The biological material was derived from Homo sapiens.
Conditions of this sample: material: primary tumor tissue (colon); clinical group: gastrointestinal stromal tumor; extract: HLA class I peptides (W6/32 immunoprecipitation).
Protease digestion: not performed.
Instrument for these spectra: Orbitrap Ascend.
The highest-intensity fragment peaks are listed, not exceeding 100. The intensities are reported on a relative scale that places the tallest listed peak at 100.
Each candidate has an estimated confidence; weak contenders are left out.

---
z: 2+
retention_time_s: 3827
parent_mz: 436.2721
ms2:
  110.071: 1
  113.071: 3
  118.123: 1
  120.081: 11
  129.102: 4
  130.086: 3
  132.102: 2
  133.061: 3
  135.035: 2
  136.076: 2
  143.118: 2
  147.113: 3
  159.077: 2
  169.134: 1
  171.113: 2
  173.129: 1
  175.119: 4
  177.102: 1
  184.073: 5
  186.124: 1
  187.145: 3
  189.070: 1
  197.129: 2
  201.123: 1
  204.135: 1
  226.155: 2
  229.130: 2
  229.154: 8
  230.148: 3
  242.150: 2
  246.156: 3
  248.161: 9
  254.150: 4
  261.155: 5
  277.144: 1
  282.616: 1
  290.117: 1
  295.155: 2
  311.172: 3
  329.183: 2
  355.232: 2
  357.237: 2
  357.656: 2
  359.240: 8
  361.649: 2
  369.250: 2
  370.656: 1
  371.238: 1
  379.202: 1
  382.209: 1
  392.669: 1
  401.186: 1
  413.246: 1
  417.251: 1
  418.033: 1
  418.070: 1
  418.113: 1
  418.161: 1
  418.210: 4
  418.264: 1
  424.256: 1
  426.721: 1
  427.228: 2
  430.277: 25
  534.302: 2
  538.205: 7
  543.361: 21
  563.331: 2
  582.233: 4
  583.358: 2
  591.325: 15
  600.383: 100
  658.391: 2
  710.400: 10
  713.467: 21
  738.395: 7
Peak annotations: 175.119 is y1+ +R, 246.156 is y2+ +A, 359.240 is y3+ +L, 430.277 is y4+ +A, 543.361 is y5+ +L, 600.383 is y6+ +G, 713.467 is y7+ +I, 357.237 is y7++, 159.077 is b2+ +GT, 329.183 is b4+ +IG, 229.130 is y2-NH3+, 583.358 is y6-NH3+, 254.150 is b3-H2O+, 311.172 is b4-H2O+, 424.256 is b5-H2O+, 143.118 is int(IG-CO), 171.113 is int(IG), 242.150 is int(GLA), 355.232 is int(IGLA), 369.250 is int(LALA)
Assignment: GTIGLALAR
Estimated probability: 99%
Elemental formula: C38H70N12O11 | Calculated mass: 870.5287 Da | Error: +1.1 ppm | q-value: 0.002 | Neutral mass: 870.530 Da | Order taken from the database: G1-T2